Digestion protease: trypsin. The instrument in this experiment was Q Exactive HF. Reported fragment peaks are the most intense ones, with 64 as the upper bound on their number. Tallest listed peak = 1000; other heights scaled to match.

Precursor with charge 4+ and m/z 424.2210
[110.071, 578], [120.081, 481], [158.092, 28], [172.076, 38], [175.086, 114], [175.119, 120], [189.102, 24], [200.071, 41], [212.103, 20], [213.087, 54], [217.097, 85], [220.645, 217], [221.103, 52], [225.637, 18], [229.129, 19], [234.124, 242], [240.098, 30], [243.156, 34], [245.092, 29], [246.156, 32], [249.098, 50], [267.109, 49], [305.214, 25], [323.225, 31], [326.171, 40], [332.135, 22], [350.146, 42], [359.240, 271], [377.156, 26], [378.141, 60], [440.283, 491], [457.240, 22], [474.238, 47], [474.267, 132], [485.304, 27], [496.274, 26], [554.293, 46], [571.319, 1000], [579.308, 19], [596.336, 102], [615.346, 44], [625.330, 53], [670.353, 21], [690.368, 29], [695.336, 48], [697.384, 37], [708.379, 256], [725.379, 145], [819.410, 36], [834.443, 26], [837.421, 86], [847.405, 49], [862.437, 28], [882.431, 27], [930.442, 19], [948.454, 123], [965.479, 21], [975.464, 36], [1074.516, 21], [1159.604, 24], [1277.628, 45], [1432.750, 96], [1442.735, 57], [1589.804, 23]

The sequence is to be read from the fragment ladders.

A neutral mass of 1692.855 Da follows from the precursor at m/z 424.2210 with charge 4+.

y ions, from the C-terminus, starting at water plus a proton (19.018):
y1 175.119: +156.101 = R
y2 246.156: +71.037 = A
y3 359.240: +113.084 = L/I
y4 474.267: +115.027 = D
y5 571.319: +97.052 = P
y6 708.379: +137.060 = H
y7 837.421: +129.042 = E
y8 965.479: +128.058 = Q
Delta (MH+ - last y): 728.38 = a stretch of undetermined residues

The steps fix [gap 728.38]QEHPDLAR, where a mass stands for residues that they leave open. L stands for leucine or isoleucine, which have the same mass.

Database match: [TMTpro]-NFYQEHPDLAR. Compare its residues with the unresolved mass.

728.38: [TMTpro]-NFY, 728.382 by calculation
Its calculated mass is 1692.854 Da, and the precursor gives 1692.855.

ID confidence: 0.99
Explained peaks: immonium H 110.071; immonium F 120.081; y1-NH3 158.092; y1 175.119; int. PD 213.087; y2-NH3 229.129; y2 246.156; int. EH-H2O 249.098; int. EH 267.109; intact tag 305.214; int. PDL 326.171; int. HPD 350.146; y3 359.240; y4-NH3 457.240; y8-H2O++ 474.238; y4 474.267; y5-NH3 554.293; y5 571.319; y6-H2O 690.368; y6 708.379; y7-H2O 819.410; y7 837.421; y8-NH3 948.454; y8 965.479